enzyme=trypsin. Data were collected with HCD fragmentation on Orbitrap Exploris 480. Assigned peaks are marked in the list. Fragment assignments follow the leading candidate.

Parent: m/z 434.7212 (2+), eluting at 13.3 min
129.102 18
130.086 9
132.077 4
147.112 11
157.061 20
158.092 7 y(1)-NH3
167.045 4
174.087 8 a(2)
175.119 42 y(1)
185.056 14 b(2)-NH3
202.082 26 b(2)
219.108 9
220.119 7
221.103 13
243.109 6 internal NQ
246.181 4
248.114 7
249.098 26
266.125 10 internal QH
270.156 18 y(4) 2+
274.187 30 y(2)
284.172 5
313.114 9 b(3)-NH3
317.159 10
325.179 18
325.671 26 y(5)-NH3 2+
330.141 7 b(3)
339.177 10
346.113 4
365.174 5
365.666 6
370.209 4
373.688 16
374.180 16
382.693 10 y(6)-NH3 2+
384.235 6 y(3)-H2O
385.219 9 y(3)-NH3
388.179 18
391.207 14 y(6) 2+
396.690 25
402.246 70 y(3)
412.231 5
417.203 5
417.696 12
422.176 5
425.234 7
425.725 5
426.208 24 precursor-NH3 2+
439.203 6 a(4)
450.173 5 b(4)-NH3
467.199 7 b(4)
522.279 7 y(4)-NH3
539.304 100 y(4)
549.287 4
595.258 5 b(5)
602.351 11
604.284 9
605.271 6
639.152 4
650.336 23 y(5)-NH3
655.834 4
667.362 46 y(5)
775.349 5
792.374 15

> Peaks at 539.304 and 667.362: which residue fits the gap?
That is a gap of 128.058, so it matches glutamine (Q) (residue mass 128.059).

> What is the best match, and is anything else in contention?
SNQHQVR (0.99)

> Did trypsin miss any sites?
None were missed.

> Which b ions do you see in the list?
b2, b3, b4 and b5.